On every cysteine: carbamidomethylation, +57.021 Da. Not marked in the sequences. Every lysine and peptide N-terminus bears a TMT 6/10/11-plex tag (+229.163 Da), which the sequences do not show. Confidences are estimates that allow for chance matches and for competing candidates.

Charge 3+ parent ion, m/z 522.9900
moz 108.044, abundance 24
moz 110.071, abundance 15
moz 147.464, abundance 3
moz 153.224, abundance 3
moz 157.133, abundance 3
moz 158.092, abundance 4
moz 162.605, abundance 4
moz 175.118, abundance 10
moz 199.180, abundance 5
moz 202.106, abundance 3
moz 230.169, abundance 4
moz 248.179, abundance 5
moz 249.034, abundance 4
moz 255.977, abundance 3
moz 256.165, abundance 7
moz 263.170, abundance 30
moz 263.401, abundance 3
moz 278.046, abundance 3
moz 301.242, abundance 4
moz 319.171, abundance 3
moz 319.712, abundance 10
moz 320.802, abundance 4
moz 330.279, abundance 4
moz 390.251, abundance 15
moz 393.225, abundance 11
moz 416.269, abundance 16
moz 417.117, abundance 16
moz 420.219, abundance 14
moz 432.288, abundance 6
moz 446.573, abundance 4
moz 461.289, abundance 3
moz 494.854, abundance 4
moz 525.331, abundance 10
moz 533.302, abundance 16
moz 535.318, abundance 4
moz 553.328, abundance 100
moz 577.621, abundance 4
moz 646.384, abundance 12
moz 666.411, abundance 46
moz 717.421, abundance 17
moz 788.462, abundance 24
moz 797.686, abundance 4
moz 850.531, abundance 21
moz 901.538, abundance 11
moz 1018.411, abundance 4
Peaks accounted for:
110.07: H immonium
158.09: y1-NH3
175.12: y1
230.17: intact tag
256.17: int. LAA
301.24: a1
319.17: y3
390.25: b5²⁺
416.27: b2
420.22: y4
461.29: b7²⁺
525.33: a3
533.30: y5
535.32: b3-H2O
553.33: b3
646.38: y6
666.41: b4
717.42: y7
788.46: y8
850.53: b6
901.54: y9
Proposed peptide: VSHLLAALITGSR, 0.99
Calculated mass: 1565.9456 Da; Precursor mass error: +1.6 ppm; Bonds covered: 10 of 12; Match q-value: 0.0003; From protein: Talin (NEMVEDRAFT_v1g159935, A7RL15); Protein's organism: Nematostella vectensis; Residues the ladder does not order: V1-S2, G11-S12

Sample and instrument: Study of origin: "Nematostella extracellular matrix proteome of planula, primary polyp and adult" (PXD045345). Source species: Nematostella vectensis. Sample conditions: material: decellularized mesoglea (extracellular matrix). Proteins were digested with trypsin. Instrument | Q Exactive.